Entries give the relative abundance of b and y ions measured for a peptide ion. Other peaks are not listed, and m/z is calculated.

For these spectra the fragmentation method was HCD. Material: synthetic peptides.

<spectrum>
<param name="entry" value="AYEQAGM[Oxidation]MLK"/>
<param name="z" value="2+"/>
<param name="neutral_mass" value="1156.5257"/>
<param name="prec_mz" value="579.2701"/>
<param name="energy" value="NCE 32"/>
<peakList>
<p mz="147.11" int="0.350" annotation="y(1)"/>
<p mz="235.11" int="1.000" annotation="b(2)"/>
<p mz="260.20" int="0.200" annotation="y(2)"/>
<p mz="333.67" int="0.040" annotation="y(6)++"/>
<p mz="364.15" int="0.170" annotation="b(3)"/>
<p mz="391.24" int="0.250" annotation="y(3)"/>
<p mz="397.70" int="0.030" annotation="y(7)++"/>
<p mz="492.21" int="0.080" annotation="b(4)"/>
<p mz="538.27" int="0.100" annotation="y(4)"/>
<p mz="543.75" int="0.030" annotation="y(9)++"/>
<p mz="563.25" int="0.040" annotation="b(5)"/>
<p mz="595.29" int="0.750" annotation="y(5)"/>
<p mz="666.33" int="0.990" annotation="y(6)"/>
<p mz="794.39" int="0.500" annotation="y(7)"/>
<p mz="923.43" int="0.750" annotation="y(8)"/>
<p mz="1086.50" int="0.020" annotation="y(9)"/>
</peakList>
</spectrum>

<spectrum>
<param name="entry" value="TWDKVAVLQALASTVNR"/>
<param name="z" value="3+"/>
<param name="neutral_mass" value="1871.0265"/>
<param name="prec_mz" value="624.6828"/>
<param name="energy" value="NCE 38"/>
<peakList>
<p mz="175.12" int="0.210" annotation="y(1)"/>
<p mz="288.13" int="0.190" annotation="b(2)"/>
<p mz="289.16" int="0.060" annotation="y(2)"/>
<p mz="351.18" int="0.020" annotation="b(6)++"/>
<p mz="388.23" int="0.100" annotation="y(3)"/>
<p mz="400.72" int="0.010" annotation="b(7)++"/>
<p mz="403.16" int="0.090" annotation="b(3)"/>
<p mz="489.28" int="0.160" annotation="y(4)"/>
<p mz="531.26" int="0.020" annotation="b(4)"/>
<p mz="576.31" int="0.690" annotation="y(5)"/>
<p mz="630.32" int="0.150" annotation="b(5)"/>
<p mz="647.35" int="1.000" annotation="y(6)"/>
<p mz="701.36" int="0.210" annotation="b(6)"/>
<p mz="760.43" int="0.480" annotation="y(7)"/>
<p mz="800.43" int="0.300" annotation="b(7)"/>
<p mz="831.47" int="0.430" annotation="y(8)"/>
<p mz="913.51" int="0.160" annotation="b(8)"/>
<p mz="959.53" int="0.090" annotation="y(9)"/>
<p mz="1112.61" int="0.030" annotation="b(10)"/>
</peakList>
</spectrum>

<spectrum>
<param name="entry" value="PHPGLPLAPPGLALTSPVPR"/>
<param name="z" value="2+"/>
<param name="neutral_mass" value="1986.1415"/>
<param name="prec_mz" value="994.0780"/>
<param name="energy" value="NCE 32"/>
<peakList>
<p mz="175.12" int="0.010" annotation="y(1)"/>
<p mz="235.12" int="1.000" annotation="b(2)"/>
<p mz="272.17" int="0.030" annotation="y(2)"/>
<p mz="332.17" int="0.010" annotation="b(3)"/>
<p mz="389.19" int="0.100" annotation="b(4)"/>
<p mz="468.29" int="0.040" annotation="y(4)"/>
<p mz="502.28" int="0.390" annotation="b(5)"/>
<p mz="555.32" int="0.030" annotation="y(5)"/>
<p mz="602.86" int="0.350" annotation="y(12)++"/>
<p mz="638.37" int="0.030" annotation="y(13)++"/>
<p mz="656.37" int="0.010" annotation="y(6)"/>
<p mz="712.41" int="0.050" annotation="b(7)"/>
<p mz="743.44" int="0.090" annotation="y(15)++"/>
<p mz="769.46" int="0.020" annotation="y(7)"/>
<p mz="783.45" int="0.220" annotation="b(8)"/>
<p mz="840.49" int="0.040" annotation="y(8)"/>
<p mz="877.02" int="0.210" annotation="y(18)++"/>
<p mz="945.55" int="0.040" annotation="y(19)++"/>
<p mz="1107.65" int="0.090" annotation="y(11)"/>
<p mz="1204.70" int="0.900" annotation="y(12)"/>
<p mz="1275.74" int="0.120" annotation="y(13)"/>
<p mz="1388.83" int="0.030" annotation="y(14)"/>
<p mz="1485.88" int="0.420" annotation="y(15)"/>
<p mz="1753.04" int="0.080" annotation="y(18)"/>
</peakList>
</spectrum>